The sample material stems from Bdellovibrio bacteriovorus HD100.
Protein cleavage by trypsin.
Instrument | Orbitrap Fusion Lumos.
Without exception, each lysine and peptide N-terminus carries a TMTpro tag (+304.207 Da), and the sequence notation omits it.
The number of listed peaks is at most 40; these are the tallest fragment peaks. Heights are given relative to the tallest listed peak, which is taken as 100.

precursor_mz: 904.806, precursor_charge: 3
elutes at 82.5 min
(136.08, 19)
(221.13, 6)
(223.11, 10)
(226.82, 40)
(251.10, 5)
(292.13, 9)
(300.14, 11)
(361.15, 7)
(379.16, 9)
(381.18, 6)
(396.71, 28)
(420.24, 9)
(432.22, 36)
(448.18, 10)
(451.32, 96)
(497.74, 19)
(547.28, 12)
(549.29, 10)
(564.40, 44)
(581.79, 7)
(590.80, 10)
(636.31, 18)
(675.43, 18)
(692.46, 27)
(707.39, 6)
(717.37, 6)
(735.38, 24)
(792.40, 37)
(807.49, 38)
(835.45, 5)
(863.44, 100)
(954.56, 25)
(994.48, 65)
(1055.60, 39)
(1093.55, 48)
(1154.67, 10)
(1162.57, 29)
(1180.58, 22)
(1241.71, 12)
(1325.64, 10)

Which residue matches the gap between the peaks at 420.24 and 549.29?
The distance between the peaks is 129.05, which fits the residue mass of glutamate (E), 129.04.

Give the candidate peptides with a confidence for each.
DESVGAMVSYQSVTFDQLK (0.99)

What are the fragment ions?
136.08 immonium Y
223.11 int. SY-CO
251.10 int. SY
292.13 int. YQ
361.15 int. SYQ-H2O
379.16 int. SYQ
420.24 b1
451.32 y1
549.29 b2
564.40 y2
636.31 b3
675.43 y3-NH3
692.46 y3
707.39 a4
717.37 b4-H2O
735.38 b4
792.40 b5
807.49 y4
835.45 a6
863.44 b6
954.56 y5
994.48 b7
1055.60 y6
1093.55 b8
1154.67 y7
1162.57 b9-H2O
1180.58 b9
1241.71 y8
1325.64 b10-H2O